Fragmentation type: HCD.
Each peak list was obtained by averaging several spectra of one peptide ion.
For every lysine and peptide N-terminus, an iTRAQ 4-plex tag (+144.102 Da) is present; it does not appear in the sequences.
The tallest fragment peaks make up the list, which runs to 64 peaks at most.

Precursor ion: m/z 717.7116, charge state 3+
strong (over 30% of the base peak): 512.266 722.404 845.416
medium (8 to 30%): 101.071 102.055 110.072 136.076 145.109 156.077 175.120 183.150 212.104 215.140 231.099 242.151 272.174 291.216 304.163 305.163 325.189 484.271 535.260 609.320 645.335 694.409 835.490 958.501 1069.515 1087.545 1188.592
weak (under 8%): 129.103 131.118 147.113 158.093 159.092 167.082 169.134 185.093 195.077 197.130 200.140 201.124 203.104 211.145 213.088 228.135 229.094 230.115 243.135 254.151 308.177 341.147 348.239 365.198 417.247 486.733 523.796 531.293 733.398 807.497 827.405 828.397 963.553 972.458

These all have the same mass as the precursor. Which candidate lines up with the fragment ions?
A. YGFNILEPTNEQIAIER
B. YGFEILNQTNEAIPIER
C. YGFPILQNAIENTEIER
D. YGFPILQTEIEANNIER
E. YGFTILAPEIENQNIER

Candidate D. Matched b and y ions by option: 6 for A, 6 for B, 11 for C, 16 for D and 7 for E.

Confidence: high
Peak identities:
  175.120 y1
  304.163 y2
  417.247 y3
  531.293 y4
  645.335 y5
  845.416 y7
  958.501 y8
  1087.545 y9
  1188.592 y10
  308.177 b1
  365.198 b2
  512.266 b3
  609.320 b4
  722.404 b5
  835.490 b6
  963.553 b7
  158.093 y1-NH3
  827.405 y7-H2O
  828.397 y7-NH3
  484.271 a3
  694.409 a5
  807.497 a6
  183.150 int PI-CO
  200.140 int NI-CO
  203.104 int TE-CO
  211.145 int PI
  212.104 int QT-H2O
  213.088 int TE-H2O
  215.140 int EI-CO
  228.135 int NI
  229.094 int NN
  230.115 int QT
  231.099 int TE
  242.151 int LQ
  243.135 int EI
  101.071 imm. Q
  102.055 imm. E
  136.076 imm. Y
  145.109 whole tag